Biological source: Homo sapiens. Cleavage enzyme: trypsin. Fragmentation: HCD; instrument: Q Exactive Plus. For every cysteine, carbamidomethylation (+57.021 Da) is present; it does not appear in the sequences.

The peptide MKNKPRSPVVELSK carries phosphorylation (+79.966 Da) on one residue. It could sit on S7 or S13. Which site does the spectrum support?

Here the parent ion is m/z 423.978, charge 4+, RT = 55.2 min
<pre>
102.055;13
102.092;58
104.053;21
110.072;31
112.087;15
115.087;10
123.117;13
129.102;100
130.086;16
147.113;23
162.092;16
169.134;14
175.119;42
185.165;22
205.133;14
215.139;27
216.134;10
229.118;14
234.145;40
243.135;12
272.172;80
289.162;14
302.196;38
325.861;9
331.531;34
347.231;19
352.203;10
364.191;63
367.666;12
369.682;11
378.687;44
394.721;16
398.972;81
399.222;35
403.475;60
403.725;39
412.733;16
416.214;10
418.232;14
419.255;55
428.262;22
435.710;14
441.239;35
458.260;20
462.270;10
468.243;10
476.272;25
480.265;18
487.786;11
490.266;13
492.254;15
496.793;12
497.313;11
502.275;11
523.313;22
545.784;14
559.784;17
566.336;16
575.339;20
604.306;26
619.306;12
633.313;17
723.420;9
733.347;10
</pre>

Ion evidence (y2 at 234.145, y4 at 476.272 and y5 at 575.339) fits S7, not S13. The position is S7, as in MKNKPRS[Phospho]PVVELSK.

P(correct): 99%
Ion assignments: E immonium (102.055) | M immonium (104.053) | R-NH3 immonium (112.087) | y1-H2O (129.102) | y1-NH3 (130.086) | y1 (147.113) | y2-H2O (216.134) | y2 (234.145) | y3 (347.231) | b7-H3PO4++ (412.733) | y4-H2O (458.260) | y4 (476.272) | b4 (502.275) | b9++ (559.784) | y5 (575.339)